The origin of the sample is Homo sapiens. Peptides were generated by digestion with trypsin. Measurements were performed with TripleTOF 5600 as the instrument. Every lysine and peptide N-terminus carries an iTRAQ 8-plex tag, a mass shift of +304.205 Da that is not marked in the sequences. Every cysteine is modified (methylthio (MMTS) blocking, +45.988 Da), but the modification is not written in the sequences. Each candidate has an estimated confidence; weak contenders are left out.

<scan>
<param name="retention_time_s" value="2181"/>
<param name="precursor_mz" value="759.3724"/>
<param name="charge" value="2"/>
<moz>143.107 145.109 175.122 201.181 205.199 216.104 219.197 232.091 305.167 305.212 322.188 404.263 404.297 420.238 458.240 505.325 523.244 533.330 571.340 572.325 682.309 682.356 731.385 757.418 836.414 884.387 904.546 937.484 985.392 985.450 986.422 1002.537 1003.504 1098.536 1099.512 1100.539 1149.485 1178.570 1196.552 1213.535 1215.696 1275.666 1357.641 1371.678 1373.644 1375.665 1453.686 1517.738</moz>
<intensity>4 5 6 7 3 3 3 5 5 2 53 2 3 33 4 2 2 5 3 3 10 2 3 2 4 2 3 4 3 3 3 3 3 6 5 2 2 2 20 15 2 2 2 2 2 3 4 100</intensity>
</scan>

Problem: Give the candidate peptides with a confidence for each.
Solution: DITSDTSGDFR, 99%

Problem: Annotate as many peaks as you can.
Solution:
* 1517.738 = parent
* 322.188 = y2
* 420.238 = b1
* 1196.552 = b9
* 682.309 = y6
* 175.122 = y1
* 305.167 = y2-NH3
* 533.330 = b2
* 937.484 = b6
* 1178.570 = b9-H2O
* 884.387 = y8
* 305.212 = cleaved tag
* 505.325 = a2

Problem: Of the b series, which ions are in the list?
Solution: b1, b2, b6 and b9.

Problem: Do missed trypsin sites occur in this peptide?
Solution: No missed cleavages.